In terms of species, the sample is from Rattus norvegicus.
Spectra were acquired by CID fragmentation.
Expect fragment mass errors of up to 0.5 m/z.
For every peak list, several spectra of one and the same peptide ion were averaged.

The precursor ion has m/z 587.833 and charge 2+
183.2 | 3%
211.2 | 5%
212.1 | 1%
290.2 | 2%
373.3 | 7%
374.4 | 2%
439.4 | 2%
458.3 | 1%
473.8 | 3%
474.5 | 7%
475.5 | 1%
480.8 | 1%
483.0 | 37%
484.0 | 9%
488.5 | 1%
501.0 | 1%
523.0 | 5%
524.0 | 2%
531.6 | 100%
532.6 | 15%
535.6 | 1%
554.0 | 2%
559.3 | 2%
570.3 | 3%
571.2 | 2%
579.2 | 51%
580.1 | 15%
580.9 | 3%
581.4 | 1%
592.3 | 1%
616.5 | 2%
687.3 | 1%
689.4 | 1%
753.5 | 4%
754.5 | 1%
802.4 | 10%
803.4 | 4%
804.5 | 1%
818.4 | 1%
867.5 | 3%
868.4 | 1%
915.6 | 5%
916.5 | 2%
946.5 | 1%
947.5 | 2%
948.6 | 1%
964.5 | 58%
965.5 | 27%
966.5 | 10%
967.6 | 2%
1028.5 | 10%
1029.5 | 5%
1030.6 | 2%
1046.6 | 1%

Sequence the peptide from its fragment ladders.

Precursor: m/z 587.833; charge: 2+; neutral mass: 1173.651 Da.

y ladder, read from the C-terminal end, beginning with water plus a proton (19.018):
y ion 373.3: +354.3 = residues not identified by this step
y ion 616.5: +243.2 = a gap that may be D + K/Q, or E + N, or G + W, or R + S (this step gives no order)
y ion 753.5: +137.0 = H
y ion 867.5: +114.0 = N
y ion 964.5: +97.0 = P
The last y ion falls 210.2 short of MH+, which corresponds to a gap that may be L/I + P (this step gives no order)

b ladder, read from the N-terminal end, beginning with a proton (1.007):
b2 211.2: +210.2 = a gap that may be L/I + P (this step gives no order)
b ion 559.3: +348.1 = residues not identified by this step
b ion 802.4: +243.1 = a gap that may be D + K/Q, or E + N, or G + W, or R + S (this step gives no order)
b ion 915.6: +113.2 = L/I
b ion 1028.5: +112.9 = L/I
MH+ - H2O - last b ion: 128.1 = K/Q

Together the steps give {210.2}PNH{243.1}LL(K/Q), with each open stretch written as its mass. I and L are not distinguished.

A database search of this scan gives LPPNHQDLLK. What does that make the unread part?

LP accounts for the 210.2 gap (calc. 210.137).
QD accounts for the 243.1 gap (calc. 243.086).
Total: 1173.651 Da calculated, 1173.651 Da from the precursor.

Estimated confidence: near certain
Peak annotations: a2 = 183.2, b2 = 211.2, y3 = 373.3, y3 isotope = 374.4, y8-H2O²⁺ = 473.8, y8²⁺ = 483.0, y9²⁺ = 531.6, b5 = 559.3, precursor-H2O²⁺ = 579.2, y5 = 616.5, y6 = 753.5, y6 isotope = 754.5, b7 = 802.4, b7 isotope = 803.4, y7 = 867.5, y7 isotope = 868.4, b8 = 915.6, b8 isotope = 916.5, y8-NH3 = 947.5, y8-NH3 isotope = 948.6, y8 = 964.5, y8 isotope = 965.5, b9 = 1028.5, b9 isotope = 1029.5